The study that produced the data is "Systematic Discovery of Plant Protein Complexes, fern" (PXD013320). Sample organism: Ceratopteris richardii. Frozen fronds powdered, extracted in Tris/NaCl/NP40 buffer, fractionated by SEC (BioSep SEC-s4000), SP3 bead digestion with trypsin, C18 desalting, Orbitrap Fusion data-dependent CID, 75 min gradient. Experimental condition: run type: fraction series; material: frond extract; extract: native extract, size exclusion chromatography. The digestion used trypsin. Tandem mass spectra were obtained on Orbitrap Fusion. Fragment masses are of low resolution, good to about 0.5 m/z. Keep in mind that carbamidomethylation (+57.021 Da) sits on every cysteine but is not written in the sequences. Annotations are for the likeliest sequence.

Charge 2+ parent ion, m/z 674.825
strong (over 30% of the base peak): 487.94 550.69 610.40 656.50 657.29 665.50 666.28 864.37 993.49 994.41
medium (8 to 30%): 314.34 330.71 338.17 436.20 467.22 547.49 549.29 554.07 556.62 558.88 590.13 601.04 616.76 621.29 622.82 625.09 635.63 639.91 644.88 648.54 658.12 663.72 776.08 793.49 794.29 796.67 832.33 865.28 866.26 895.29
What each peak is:
ion	m/z
y3	436.20
y4	549.29
y6	793.49
y7	864.37
y8	993.49
y9 2+	554.07
y10 2+	610.40
b3-H2O	338.17
b4-H2O	467.22
prec-H2O 2+	666.28
y7 isotope	865.28
y8 isotope	994.41
Possible identities:
1. ELIEADEIM[+15.9949]NR - near certain, 99%
Calculated mass: 1347.6340 Da | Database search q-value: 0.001 | From protein: Uncharacterized protein (KP509_34G055000, A0A8T2QK62) | Location: 4075-4085